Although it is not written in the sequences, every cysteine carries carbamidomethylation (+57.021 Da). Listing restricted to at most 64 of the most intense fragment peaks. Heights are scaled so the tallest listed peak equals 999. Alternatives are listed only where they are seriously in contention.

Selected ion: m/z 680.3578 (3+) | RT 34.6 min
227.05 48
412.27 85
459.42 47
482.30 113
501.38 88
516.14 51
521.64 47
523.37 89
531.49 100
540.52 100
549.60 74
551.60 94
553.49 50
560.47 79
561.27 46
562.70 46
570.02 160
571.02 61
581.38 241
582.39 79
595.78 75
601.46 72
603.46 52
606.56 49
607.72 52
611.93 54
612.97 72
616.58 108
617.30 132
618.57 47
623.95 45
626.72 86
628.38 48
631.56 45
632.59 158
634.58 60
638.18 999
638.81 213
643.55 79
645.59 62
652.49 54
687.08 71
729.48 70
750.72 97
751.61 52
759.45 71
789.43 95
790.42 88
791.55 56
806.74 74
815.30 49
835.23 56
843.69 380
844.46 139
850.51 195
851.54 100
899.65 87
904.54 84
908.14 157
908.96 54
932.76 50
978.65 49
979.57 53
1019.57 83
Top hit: [Formyl]-VPEGQKPHCQGIVVVHAR
Confidence: moderate
Competing matches: none
Fragment matches: {"y15^2+": 843.69, "y5": 581.38, "y11^2+": 638.81, "y8": 850.51, "y10^2+": 570.02, "y16^2+": 908.14, "y4": 482.30, "y8 isotope": 851.54, "b9^2+": 531.49, "y5 isotope": 582.39, "y12^2+": 687.08, "y9": 978.65, "b11^2+": 623.95}

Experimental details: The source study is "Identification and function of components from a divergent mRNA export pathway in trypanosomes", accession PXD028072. The sample analysed here came from Trypanosoma cruzi Dm28c. Sample details: strain: Dm28c; treatment: pull-down bait TcSub2. Proteins were cut into peptides with trypsin. Instrument used: LTQ Orbitrap XL ETD. Expect fragment mass errors of up to 0.5 m/z.